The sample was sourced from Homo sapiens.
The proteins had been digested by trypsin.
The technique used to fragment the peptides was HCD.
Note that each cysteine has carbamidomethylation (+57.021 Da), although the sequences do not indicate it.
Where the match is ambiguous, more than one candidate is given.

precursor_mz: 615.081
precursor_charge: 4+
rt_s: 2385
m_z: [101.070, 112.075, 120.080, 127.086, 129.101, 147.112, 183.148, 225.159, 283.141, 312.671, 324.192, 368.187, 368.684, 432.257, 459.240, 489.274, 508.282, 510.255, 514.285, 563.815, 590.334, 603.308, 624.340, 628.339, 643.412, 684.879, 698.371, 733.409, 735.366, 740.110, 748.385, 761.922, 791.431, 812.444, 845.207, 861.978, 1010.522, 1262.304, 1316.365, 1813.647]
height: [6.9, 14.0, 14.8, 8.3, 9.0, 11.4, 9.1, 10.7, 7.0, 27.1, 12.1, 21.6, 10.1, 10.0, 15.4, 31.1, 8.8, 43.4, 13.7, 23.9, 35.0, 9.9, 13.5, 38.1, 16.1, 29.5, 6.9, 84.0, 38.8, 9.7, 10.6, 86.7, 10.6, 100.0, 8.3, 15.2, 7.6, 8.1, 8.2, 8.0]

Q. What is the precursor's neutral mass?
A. Result 2456.295 Da; calc: (m/z − 1.00728) × 4.

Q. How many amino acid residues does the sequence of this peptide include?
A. Residues: 23.

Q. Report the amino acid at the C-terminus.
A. Lysine [K].

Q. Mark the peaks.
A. 147.112 is y1 | 432.257 is y3 | 514.285 is y9++ | 563.815 is y10++ | 628.339 is y11++ | 684.879 is y12++ | 733.409 is y13++ | 489.274 is y13+++ | 761.922 is y14++ | 508.282 is y14+++ | 812.444 is y15++ | 861.978 is y16++ | 324.192 is b3 | 510.255 is b5 | 735.366 is b7 | 129.101 is y1-H2O | 112.075 is a1 | 225.159 is a2 | 283.141 is int. GPQ | 101.070 is Q immonium

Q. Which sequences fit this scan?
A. {"(+42.01)-PLAEGPQVTGPIEVPAARAEERK": "near certain"}

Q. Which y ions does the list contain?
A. y1, y3, y9, y10, y11, y12, y13, y14, y15 and y16.

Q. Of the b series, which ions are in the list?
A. b3, b5 and b7.